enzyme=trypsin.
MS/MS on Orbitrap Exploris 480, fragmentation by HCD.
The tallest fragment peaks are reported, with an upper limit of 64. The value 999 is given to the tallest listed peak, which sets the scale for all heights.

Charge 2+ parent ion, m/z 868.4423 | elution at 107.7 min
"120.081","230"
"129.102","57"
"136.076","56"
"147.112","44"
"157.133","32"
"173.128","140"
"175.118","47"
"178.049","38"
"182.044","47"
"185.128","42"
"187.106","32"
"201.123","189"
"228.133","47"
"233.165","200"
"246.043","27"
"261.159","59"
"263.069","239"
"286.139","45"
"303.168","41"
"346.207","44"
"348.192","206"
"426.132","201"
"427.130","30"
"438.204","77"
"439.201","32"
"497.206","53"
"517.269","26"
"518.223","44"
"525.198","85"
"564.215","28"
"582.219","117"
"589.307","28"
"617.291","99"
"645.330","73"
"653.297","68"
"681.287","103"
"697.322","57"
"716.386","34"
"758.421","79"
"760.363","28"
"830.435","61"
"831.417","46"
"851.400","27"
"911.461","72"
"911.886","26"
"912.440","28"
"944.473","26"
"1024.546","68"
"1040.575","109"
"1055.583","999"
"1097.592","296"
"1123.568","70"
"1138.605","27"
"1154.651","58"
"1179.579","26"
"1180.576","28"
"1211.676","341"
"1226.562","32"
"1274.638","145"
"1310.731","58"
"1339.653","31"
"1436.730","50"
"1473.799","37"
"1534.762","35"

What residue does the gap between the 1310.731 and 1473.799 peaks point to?
The peaks are 163.068 apart, matching tyrosine (Y) with residue mass 163.063.

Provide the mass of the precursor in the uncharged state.
Evaluating 2 × (m/z − 1.00728) gives 1734.870 Da.

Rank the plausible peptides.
{"DM[Oxidation]YVGVPTVIGAGGVER": "very high, 99%"}

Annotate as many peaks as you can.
{"136.076": "imm(Y)", "173.128": "int(TV-CO)", "175.118": "y1", "201.123": "int(TV)", "263.069": "b2", "286.139": "int(GVE)", "426.132": "b3", "497.206": "a4", "517.269": "y5", "518.223": "b5-CH4SO", "525.198": "b4", "564.215": "b5-H2O", "582.219": "b5", "617.291": "b6-CH4SO", "645.330": "y7", "653.297": "a6", "681.287": "b6", "758.421": "y8", "1055.583": "y11", "1154.651": "y12", "1211.676": "y13", "1310.731": "y14", "1473.799": "y15"}

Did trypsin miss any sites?
No, none.

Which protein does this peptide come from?
Malate dehydrogenase (mdh, O33525, Rhizobium johnstonii), residues 268 to 284; it is shared, with other genes numbering 1.

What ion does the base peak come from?
Identity of m/z 1055.583: y11 - the last 11 residues (PTVIGAGGVER), charge 1+.